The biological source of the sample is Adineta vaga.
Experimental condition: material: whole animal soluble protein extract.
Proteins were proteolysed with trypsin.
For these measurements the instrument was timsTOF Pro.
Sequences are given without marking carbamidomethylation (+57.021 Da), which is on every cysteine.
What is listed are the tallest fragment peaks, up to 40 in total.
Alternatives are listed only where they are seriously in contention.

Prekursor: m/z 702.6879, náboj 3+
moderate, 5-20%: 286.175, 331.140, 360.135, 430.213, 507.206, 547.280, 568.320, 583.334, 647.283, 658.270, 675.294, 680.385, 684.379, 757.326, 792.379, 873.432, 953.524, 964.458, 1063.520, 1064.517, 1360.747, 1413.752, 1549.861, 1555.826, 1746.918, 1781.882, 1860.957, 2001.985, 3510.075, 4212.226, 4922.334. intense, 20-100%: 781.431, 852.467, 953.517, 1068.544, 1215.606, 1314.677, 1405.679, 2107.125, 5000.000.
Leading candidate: NMNFSVVVFDTAPTGHTLR, 0.99
Mods: none
Elemental formula: C93H144N26O28S
Matched intensity: 60%
Backbone bonds with an ion: 12 of 18
Observed mass: 2105.042 Da
Peak labels: y7 at 781.43; y11 at 1215.61; y12 at 1314.68; y8 at 852.47; y9 at 953.52; y10 at 1068.54; b3 at 360.14; int(SVV) at 286.18; y16 at 1746.92; y17 at 1860.96; b4 at 507.21; y13 at 1413.75; y5 at 583.33; b8-18 at 873.43; b7 at 792.38; y6 at 684.38; b6-18 at 675.29